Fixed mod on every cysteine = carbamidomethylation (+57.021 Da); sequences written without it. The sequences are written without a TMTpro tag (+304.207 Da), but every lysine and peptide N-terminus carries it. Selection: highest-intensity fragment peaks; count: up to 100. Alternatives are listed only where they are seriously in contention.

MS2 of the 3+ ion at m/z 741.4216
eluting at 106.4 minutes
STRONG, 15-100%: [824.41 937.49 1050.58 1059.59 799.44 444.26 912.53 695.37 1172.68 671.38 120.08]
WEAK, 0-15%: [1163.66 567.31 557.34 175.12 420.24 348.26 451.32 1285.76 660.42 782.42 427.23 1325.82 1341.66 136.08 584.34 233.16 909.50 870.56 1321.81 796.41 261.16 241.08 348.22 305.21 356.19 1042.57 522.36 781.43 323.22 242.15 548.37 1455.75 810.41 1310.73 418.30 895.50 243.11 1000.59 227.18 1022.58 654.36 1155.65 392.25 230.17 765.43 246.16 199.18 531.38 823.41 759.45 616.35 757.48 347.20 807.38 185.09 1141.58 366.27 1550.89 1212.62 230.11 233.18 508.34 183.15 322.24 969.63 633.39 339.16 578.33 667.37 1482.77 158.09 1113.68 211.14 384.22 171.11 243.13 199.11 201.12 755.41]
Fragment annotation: immonium F at 120.08, y1-NH3 at 158.09, int(PT-CO) at 171.11, y1 at 175.12, int(LP-CO) at 183.15, int(PT) at 199.11, int(LL-CO) at 199.18, int(LP) at 211.14, int(LL) at 227.18, int(LF-CO) at 233.16, int(LQ) at 242.15, int(QN) at 243.11, int(EL) at 243.13, y2 at 246.16, int(LF) at 261.16, whole tag at 305.21, y3 at 347.20, int(LQN) at 356.19, a1 at 392.25, b1 at 420.24, y4-NH3 at 427.23, y4 at 444.26, y5 at 557.34, b2 at 567.31, y10-NH3 2+ at 578.33, y6-NH3 at 654.36, a3 at 667.37, y6 at 671.38, b3 at 695.37, y7-H2O at 781.43, y7-NH3 at 782.42, a4 at 796.41, y7 at 799.44, b4-NH3 at 807.38, b4 at 824.41, y8-NH3 at 895.50, a5 at 909.50, y8 at 912.53, b5 at 937.49, a6 at 1022.58, y9-NH3 at 1042.57, b6 at 1050.58, y9 at 1059.59, y10-NH3 at 1155.65, b7 at 1163.66, y10 at 1172.68, y11 at 1285.76, b8 at 1310.73
Ranking: {"DFQELLLFLQNLPTAR": 0.99}
Modifications: only the fixed ones; Matched intensity: 83%; Bond coverage: 15 of 15; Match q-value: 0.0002

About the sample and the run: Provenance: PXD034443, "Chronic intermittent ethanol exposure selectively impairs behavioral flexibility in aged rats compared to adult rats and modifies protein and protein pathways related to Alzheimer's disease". The biological material was derived from Rattus norvegicus. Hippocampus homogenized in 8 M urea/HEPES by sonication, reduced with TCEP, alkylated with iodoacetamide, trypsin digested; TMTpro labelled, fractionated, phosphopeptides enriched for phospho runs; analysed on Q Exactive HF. Sample conditions: material: hippocampus; time: aged (70 weeks old at start); tmt mix: ethanol gavage and water gavage rats; fraction: 22. Cleavage enzyme: trypsin. What were the spectra measured on? Q Exactive HF.